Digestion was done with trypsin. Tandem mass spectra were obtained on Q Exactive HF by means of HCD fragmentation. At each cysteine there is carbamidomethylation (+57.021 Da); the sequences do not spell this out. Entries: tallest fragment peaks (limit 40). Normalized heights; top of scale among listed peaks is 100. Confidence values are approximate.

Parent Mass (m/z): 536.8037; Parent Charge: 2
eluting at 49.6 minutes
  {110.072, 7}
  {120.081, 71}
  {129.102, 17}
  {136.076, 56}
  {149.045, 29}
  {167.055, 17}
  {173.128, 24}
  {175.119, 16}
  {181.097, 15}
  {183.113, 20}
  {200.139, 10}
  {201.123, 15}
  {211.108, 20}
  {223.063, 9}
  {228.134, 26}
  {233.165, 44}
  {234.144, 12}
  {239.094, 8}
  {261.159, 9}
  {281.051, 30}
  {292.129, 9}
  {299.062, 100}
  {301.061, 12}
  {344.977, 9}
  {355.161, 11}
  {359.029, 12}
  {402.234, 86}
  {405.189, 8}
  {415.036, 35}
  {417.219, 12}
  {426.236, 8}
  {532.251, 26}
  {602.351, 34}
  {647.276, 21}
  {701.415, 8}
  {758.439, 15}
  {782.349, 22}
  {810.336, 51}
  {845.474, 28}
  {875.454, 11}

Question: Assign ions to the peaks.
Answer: 234.14: y2; 402.23: y4; 602.35: y6; 701.42: y7; 758.44: y8; 845.47: y9; 228.13: b2; 129.10: y1-H2O; 211.11: b2-NH3; 355.16: b4-NH3; 200.14: a2

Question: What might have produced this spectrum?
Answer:
  LNSGVSIPASK (confidence 0.99)

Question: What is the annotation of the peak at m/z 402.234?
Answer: The m/z 402.234 peak is y4, meaning the last 4 residues (PASK), charge 1+.

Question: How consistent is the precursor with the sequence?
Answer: Expected m/z 536.8035; deviation +0.4 ppm.

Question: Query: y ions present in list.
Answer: y2, y4, y6, y7, y8 and y9.